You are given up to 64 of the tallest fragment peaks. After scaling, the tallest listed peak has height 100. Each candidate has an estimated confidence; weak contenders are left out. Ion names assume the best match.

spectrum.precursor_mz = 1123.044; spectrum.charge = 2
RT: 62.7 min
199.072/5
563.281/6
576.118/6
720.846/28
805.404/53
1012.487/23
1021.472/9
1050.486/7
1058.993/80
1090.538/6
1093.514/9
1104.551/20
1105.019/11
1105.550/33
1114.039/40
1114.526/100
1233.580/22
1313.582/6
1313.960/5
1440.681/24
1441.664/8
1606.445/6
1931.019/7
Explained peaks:
m/z 563.281: y6
m/z 805.404: y8
m/z 1104.551: y11
m/z 1233.580: y12
m/z 1012.487: b8
m/z 1440.681: b12
m/z 720.846: b12++
m/z 1021.472: b18++
m/z 1114.039: precursor-H2O++
m/z 1114.526: precursor-NH3++
Likeliest peptide: RQAQQERDELADEIANSSGK, 0.90
Formula: C89H149N31O37 | Calculated monoisotopic mass: 2244.0731 Da | Protein: Myosin-9 (Myh9, Q8VDD5) | Location: 1697-1716 | Taxon: Mus musculus | Measured neutral mass: 2244.073 Da

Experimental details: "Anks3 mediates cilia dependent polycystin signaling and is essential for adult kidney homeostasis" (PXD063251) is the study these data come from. The sample analysed here came from Mus musculus. Recorded for this sample: strain: Pkd1 flox/flox; Pax8rtTA; TetOCre; material: primary kidney cell culture; extract: anti-Anks3 immunoprecipitate, 75 kDa gel band. Digestion: trypsin. The instrument was Q Exactive Plus.